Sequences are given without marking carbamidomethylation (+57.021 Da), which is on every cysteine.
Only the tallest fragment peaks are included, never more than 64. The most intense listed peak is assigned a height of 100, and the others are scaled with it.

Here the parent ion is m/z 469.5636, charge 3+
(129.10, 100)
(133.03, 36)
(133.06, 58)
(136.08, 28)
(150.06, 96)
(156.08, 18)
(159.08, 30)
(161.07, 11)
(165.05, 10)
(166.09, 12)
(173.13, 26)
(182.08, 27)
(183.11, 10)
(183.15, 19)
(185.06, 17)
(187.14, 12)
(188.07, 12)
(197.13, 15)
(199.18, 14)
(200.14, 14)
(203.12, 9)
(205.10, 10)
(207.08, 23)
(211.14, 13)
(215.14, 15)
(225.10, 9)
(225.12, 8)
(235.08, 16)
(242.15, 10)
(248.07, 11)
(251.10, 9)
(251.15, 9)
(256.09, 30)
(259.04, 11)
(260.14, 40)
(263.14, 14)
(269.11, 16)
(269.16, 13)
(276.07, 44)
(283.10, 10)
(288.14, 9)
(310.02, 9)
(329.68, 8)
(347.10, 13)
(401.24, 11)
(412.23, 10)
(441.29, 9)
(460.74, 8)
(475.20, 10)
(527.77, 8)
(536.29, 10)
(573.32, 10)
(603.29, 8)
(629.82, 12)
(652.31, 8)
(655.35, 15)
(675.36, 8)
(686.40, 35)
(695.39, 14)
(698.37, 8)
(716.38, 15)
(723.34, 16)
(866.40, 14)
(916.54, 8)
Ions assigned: 150.06 -> y1, 207.08 -> y2, 276.07 -> b2, 347.10 -> b3, 475.20 -> b4, 603.29 -> b5, 716.38 -> b6, 536.29 -> b9^2, 698.37 -> b6-H2O, 527.77 -> b9-NH3^2, 248.07 -> a2
Assignment: DCAKKIIQNEGM - 99%
Mods: only the fixed ones; Mass error: -0.3 ppm; Intensity explained: 21%; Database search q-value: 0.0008; Species: Caenorhabditis elegans; Neutral mass: 1405.669 Da; Peptide ends: one end was not made by the enzyme

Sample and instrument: Organism of origin: Caenorhabditis elegans. Conditions of this sample: strain: syp-4::ha(ie29); gfp::cosa-1(meIs8); genotype: HA-tagged SYP-4, GFP-tagged COSA-1; material: meiotic nuclei from germline; time: young adult (48 hours after L1); medium: peptone-enriched nematode growth medium with E. coli OP50; treatment: bait: anti-HA antibody (SYP-4::HA); extract: anti-HA immunoprecipitation, in-gel digestion. Cleaved with chymotrypsin.